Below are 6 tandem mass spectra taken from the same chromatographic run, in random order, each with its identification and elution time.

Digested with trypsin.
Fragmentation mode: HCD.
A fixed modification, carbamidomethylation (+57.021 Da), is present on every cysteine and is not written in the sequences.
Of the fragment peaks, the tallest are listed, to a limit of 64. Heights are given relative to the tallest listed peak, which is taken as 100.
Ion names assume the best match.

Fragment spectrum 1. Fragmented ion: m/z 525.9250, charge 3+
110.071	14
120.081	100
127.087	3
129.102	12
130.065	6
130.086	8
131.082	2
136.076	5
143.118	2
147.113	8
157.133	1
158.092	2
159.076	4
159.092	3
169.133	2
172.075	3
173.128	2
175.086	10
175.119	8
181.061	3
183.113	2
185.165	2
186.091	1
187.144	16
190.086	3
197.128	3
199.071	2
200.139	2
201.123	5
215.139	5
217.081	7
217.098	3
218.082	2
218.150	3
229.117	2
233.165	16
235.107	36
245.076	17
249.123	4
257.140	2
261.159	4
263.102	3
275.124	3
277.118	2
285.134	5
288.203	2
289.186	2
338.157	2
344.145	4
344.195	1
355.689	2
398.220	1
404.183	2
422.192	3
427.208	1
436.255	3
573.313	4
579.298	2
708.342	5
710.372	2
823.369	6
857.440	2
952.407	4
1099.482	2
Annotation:
y1+: 147.113
y2+: 218.150
y3+: 289.186
y4+: 436.255
y5+: 573.313
y6+: 710.372
y6++: 355.689
y7+: 857.440
b2+: 263.102
y1-H2O+: 129.102
y1-NH3+: 130.086
y2-H2O+: 200.139
y2-NH3+: 201.123
a2+: 235.107
int. DE-CO: 217.081
int. EV: 229.117
int. LF-CO: 233.165
int. DE: 245.076
int. FH-CO: 257.140
int. LF: 261.159
int. HH: 275.124
int. FH: 285.134
int. DEV: 344.145
int. LFH: 398.220
int. FHH: 422.192
int. HFAA: 427.208
immonium H: 110.071
immonium F: 120.081
Interpretation: DFDEVLFHHFAAK
ID confidence: 99%
tR = 48.9 min

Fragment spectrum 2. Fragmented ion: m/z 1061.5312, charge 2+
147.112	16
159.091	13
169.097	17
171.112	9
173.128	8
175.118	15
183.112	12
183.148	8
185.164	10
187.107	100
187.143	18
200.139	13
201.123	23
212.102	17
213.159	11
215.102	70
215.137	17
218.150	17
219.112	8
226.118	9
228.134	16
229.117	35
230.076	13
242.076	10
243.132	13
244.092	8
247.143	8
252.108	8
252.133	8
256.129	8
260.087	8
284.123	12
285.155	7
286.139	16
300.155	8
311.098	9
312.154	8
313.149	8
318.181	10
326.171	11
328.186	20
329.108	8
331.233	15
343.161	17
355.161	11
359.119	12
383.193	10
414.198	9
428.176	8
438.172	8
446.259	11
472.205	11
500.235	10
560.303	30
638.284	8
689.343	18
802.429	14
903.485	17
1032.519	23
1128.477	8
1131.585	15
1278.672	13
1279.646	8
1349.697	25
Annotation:
y1+: 147.112
y2+: 218.150
y3+: 331.233
y4+: 446.259
y5+: 560.303
y6+: 689.343
y7+: 802.429
y8+: 903.485
y9+: 1032.519
y10+: 1131.585
y12+: 1349.697
b2+: 215.102
b3+: 328.186
b5+: 500.235
y2-H2O+: 200.139
y2-NH3+: 201.123
a2+: 187.107
int. VA: 171.112
int. VL-CO: 185.164
int. TL-CO: 187.143
int. VL: 213.159
int. TL: 215.137
int. AF: 219.112
int. LD: 229.117
int. ND: 230.076
int. DGS-H2O: 242.076
int. LE: 243.132
int. EN: 244.092
int. FV: 247.143
int. DGS: 260.087
int. LDG: 286.139
int. DLA: 300.155
int. VAF: 318.181
int. NDL: 343.161
int. END: 359.119
int. NDLA: 414.198
int. LEND: 472.205
Interpretation: DVLDGSSVAFVETLENDLAK
ID confidence: 99%
tR = 74.4 min

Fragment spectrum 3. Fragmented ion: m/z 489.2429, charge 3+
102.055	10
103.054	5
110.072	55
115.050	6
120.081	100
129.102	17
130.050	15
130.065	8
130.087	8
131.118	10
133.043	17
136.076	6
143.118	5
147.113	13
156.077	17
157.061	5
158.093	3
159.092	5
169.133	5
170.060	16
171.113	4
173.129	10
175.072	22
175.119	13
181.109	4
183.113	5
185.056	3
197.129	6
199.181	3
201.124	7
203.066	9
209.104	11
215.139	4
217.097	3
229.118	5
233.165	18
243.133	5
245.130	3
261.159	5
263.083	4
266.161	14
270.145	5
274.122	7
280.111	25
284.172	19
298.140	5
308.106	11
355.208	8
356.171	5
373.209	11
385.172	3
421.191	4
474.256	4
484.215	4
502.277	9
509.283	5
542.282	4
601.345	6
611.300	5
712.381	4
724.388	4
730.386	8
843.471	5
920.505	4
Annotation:
y1+: 147.113
y2+: 284.172
y3+: 355.208
y4+: 502.277
y5+: 601.345
y6+: 730.386
y7+: 843.471
b2+: 203.066
y1-H2O+: 129.102
y1-NH3+: 130.087
y2-H2O+: 266.161
y6-H2O+: 712.381
b2-H2O+: 185.056
b3-H2O+: 298.140
a2+: 175.072
int. SL-CO: 173.129
int. AH-CO: 181.109
int. SL-H2O: 183.113
int. SL: 201.124
int. AH: 209.104
int. IE-CO: 215.139
int. EV: 229.118
int. FI-CO: 233.165
int. IE: 243.133
int. FI: 261.159
int. LC: 274.122
int. CF-CO: 280.111
int. CF: 308.106
int. FAH: 356.171
int. LCF: 421.191
immonium E: 102.055
immonium H: 110.072
immonium F: 120.081
immonium C(cam): 133.043
Interpretation: DSLCFIEVFAHK
ID confidence: 99%
tR = 59.0 min

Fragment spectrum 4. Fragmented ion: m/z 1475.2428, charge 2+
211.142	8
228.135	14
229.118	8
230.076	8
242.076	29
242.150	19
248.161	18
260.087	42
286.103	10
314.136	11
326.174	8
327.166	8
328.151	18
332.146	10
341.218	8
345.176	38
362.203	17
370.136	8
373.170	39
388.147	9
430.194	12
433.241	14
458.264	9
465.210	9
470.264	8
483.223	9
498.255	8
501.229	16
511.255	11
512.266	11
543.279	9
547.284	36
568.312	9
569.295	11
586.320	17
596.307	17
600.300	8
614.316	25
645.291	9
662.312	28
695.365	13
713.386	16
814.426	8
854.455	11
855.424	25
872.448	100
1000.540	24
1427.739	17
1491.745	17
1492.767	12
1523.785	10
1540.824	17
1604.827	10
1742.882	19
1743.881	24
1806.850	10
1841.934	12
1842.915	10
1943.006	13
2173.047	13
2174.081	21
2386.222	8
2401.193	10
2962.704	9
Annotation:
y2+: 248.161
y3+: 362.203
y4+: 433.241
y5+: 547.284
y6+: 662.312
y8+: 872.448
y9+: 1000.540
y14+: 1491.745
y15+: 1604.827
b3+: 260.087
b4+: 373.170
b6+: 543.279
b7+: 614.316
b8+: 713.386
b9+: 814.426
y3-NH3+: 345.176
y6-NH3+: 645.291
y8-NH3+: 855.424
y15-CH4SO+: 1540.824
y17-CH4SO+: 1742.882
y19-CH4SO+: 1943.006
b3-H2O+: 242.076
b7-H2O+: 596.307
b8-H2O+: 695.365
a7+: 586.320
int. PI: 211.142
int. GAV: 228.135
int. DI: 229.118
int. DN: 230.076
int. LGA: 242.150
int. TET-H2O: 314.136
int. PID: 326.174
int. TET: 332.146
int. LGAV: 341.218
int. PIDNA: 511.255
y17-CH4SO+ 13C: 1743.881
Interpretation: GSDILGAVTETVSDIGSSM[Oxidation]IKPIDNANTK
ID confidence: 98%
tR = 65.1 min

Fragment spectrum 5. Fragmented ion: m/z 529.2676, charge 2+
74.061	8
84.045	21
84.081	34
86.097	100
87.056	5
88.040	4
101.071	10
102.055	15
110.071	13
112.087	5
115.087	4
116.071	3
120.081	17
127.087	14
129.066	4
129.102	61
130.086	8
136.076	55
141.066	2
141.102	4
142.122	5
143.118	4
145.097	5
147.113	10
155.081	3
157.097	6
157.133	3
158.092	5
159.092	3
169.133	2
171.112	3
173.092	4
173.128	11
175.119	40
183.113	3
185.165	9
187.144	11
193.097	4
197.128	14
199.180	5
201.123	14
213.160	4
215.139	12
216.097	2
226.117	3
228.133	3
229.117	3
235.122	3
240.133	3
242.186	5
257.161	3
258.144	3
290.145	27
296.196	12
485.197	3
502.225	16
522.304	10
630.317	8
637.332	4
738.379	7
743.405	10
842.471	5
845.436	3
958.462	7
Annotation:
y1+: 175.119
y4+: 522.304
y5+: 637.332
y6+: 738.379
y8+: 958.462
b2+: 157.097
y1-NH3+: 158.092
y2-NH3+: 257.161
a2+: 129.102
immonium T: 74.061
immonium D: 88.040
immonium R-NH3: 112.087
immonium F: 120.081
immonium Y: 136.076
Interpretation: VGYTDTFVR
ID confidence: 99%
tR = 29.2 min

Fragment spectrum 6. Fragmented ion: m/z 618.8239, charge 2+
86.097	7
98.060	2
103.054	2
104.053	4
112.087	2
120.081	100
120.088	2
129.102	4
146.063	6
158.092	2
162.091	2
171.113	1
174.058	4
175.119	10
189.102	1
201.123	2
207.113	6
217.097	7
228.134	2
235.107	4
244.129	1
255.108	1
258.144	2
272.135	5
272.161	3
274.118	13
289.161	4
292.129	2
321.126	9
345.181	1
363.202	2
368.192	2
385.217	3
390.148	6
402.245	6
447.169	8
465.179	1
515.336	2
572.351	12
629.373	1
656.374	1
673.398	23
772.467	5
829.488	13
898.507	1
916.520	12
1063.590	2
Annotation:
y1+: 175.119
y2+: 289.161
y3+: 402.245
y5+: 572.351
y6+: 673.398
y7+: 772.467
y8+: 829.488
y9+: 916.520
y10+: 1063.590
b1+: 174.058
b2+: 321.126
b4+: 465.179
y1-NH3+: 158.092
y2-NH3+: 272.135
y3-NH3+: 385.217
y6-NH3+: 656.374
y9-H2O+: 898.507
b3-H2O+: 390.148
b4-H2O+: 447.169
a1+: 146.063
int. GI: 171.113
int. VT: 201.123
int. FS-CO: 207.113
int. FS-H2O: 217.097
int. LN: 228.134
int. FS: 235.107
int. SGV: 244.129
int. GVT: 258.144
int. TGI: 272.161
int. FSG-H2O: 274.118
int. FSG: 292.129
immonium L/I: 86.097
immonium M: 104.053
immonium R-NH3: 112.087
immonium F: 120.081
Interpretation: [Acetyl]-MFSGVTGILNR
ID confidence: 90%
Also possible: [Acetyl]-MFSGVTGIINR (5%)
The sequence fits with Ile and with Leu.
tR = 68.4 min